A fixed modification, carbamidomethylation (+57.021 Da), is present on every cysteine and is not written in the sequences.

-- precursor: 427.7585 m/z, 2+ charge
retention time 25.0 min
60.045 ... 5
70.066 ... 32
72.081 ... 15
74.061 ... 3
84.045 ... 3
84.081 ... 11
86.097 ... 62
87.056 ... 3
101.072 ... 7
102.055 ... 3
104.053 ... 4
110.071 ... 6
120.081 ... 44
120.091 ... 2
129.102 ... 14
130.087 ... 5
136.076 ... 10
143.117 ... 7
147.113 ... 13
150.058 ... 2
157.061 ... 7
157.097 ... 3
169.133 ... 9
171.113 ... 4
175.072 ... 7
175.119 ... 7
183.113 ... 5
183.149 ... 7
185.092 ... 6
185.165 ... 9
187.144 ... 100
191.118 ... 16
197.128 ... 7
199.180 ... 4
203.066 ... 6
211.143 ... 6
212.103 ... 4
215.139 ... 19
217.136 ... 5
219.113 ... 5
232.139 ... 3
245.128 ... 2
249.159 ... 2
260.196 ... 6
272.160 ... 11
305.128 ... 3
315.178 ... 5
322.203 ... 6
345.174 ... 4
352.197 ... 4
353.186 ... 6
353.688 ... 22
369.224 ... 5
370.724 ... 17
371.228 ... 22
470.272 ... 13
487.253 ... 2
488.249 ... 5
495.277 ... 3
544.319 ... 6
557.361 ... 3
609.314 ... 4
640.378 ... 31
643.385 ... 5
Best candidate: TIGITPPR, 0.98
Modifications: none
Chemical formula: C38H67N11O11
Cleavages seen: 5 of 7
Organism: Psylliodes chrysocephalus
Measured neutral mass: 853.502 Da
Order not fixed by the main ion series: T1-I2
Explained peaks:
mz,ion
175.119,y1
369.224,y3
470.272,y4
640.378,y6
215.139,b2
272.160,b3
352.197,y3-NH3
197.128,b2-H2O
74.061,a1
187.144,a2
143.117,internal IG-CO
171.113,internal IG
70.066,imm. P
86.097,imm. L/I

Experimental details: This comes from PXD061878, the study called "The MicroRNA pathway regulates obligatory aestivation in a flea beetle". Sample species: Psylliodes chrysocephalus. The sample: material: whole body, adult females (pool of 4). Enzymatic digestion was performed using trypsin. Acquisition details: instrument Q Exactive, fragmentation HCD.